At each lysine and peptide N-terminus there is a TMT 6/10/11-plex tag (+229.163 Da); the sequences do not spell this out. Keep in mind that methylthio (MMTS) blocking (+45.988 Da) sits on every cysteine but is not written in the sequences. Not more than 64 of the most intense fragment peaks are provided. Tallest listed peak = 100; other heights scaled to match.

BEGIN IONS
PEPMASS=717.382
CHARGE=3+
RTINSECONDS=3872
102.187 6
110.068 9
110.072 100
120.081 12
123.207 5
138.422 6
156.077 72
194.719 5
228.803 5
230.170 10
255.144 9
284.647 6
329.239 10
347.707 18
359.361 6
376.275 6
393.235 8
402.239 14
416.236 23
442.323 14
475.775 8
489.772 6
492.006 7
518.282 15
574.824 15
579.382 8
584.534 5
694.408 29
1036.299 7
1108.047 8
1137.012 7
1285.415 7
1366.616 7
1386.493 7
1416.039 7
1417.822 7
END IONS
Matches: {"VIHDHFGIVEGLM(ox)TTVH": 0.99}
Molecular formula: C94[13C]4H153N24[15N]O27S | Matched intensity: 69% | Cleavages seen: 10 of 16 | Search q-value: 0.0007 | Peptide ends: one end was not made by the enzyme | Order not fixed by the main ion series: V9-T15
Ions assigned:
H immonium	110.072
F immonium	120.081
y1	156.077
cleaved tag	230.170
y2	255.144
b1	329.239
b4²⁺	347.707
b5²⁺	416.236
b2	442.323
b6²⁺	489.772
b7²⁺	518.282
b8²⁺	574.824
b3	579.382
b4	694.408

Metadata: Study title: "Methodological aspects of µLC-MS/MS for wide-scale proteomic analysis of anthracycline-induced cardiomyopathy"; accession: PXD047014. Species: Oryctolagus cuniculus. The sample was digested using trypsin. Fragment spectra were generated by HCD and measured on Q Exactive.